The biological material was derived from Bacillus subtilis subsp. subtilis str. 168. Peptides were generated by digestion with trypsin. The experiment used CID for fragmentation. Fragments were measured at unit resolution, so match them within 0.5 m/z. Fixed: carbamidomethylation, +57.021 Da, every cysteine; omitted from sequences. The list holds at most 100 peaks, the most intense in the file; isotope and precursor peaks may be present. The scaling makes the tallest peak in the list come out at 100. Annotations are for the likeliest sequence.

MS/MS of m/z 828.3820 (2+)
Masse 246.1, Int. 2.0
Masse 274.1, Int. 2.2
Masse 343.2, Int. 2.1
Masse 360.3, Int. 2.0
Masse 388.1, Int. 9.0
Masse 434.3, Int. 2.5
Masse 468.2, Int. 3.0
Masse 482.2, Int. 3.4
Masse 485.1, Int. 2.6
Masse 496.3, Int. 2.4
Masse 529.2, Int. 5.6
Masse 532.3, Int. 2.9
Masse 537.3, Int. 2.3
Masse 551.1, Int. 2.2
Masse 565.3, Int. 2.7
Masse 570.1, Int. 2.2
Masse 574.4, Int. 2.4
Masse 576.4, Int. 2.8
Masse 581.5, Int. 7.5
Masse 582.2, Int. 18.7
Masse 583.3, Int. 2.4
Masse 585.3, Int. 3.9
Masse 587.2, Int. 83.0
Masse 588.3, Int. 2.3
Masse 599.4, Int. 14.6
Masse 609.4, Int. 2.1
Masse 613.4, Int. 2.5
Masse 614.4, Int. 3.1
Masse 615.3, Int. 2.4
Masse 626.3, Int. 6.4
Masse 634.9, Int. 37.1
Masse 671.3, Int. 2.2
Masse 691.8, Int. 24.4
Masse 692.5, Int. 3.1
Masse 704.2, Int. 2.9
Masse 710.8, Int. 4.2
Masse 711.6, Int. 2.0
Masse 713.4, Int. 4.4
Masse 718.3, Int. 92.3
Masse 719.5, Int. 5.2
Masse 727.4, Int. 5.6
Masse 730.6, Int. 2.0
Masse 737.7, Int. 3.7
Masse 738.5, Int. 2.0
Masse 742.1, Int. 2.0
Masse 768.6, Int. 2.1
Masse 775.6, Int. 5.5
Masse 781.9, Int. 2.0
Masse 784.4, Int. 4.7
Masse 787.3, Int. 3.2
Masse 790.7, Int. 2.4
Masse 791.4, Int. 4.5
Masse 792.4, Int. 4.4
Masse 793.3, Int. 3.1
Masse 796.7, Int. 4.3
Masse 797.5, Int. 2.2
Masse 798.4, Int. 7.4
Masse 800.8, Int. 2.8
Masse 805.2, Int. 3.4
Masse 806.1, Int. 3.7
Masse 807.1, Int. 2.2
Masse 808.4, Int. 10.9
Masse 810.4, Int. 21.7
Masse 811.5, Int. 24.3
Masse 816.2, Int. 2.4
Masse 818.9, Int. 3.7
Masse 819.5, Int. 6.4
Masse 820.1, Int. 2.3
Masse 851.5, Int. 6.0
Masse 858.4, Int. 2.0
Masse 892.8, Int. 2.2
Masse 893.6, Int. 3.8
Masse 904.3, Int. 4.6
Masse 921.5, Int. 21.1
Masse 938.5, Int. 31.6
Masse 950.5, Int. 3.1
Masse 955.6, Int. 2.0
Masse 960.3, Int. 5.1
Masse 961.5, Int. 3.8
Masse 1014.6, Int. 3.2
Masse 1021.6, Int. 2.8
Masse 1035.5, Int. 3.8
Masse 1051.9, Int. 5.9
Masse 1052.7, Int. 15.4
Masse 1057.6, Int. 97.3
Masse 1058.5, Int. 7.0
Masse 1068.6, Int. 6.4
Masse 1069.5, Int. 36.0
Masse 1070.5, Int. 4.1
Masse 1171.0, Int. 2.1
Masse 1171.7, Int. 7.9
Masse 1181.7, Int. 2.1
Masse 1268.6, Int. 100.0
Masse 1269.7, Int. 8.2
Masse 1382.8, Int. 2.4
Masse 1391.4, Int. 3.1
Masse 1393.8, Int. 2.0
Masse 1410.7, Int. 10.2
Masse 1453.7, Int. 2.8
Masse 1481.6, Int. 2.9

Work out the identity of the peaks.
* 587.2 = y5
* 718.3 = y6 +M
* 1057.6 = y9 +PEI
* 1171.7 = y10 +N
* 1268.6 = y11 +P
* 634.9 = y11++
* 691.8 = y12++ +N
* 727.4 = y13++ +A
* 274.1 = b3 +AMA
* 388.1 = b4 +N
* 599.4 = b6 +PN
* 938.5 = b9 +PEI
* 1069.5 = b10 +M
* 1410.7 = b13 +PED
* 1481.6 = b14 +A
* 343.2 = y3-H2O
* 468.2 = b5-NH3
* 582.2 = b6-NH3
* 808.4 = b8-NH3
* 921.5 = b9-NH3
* 360.3 = a4
* 583.3 = b6-NH3 13C
* 588.3 = y5 13C
* 719.5 = y6 13C
* 1058.5 = y9 13C
* 1070.5 = b10 13C
* 1269.7 = y11 13C

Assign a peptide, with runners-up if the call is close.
{"AMANPNPEIMPEDAR": "almost certain, 99%"}

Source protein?
Bifunctional malic/malolactic enzyme (ytsJ, O34962), residues 283 to 297.

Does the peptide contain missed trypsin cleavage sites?
Missed cleavages: none.

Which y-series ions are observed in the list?
y5, y6, y9, y10, y11, y12 and y13.

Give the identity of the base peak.
mz=1268.6; ion=y11; description=the last 11 residues (PNPEIMPEDAR), charge 1+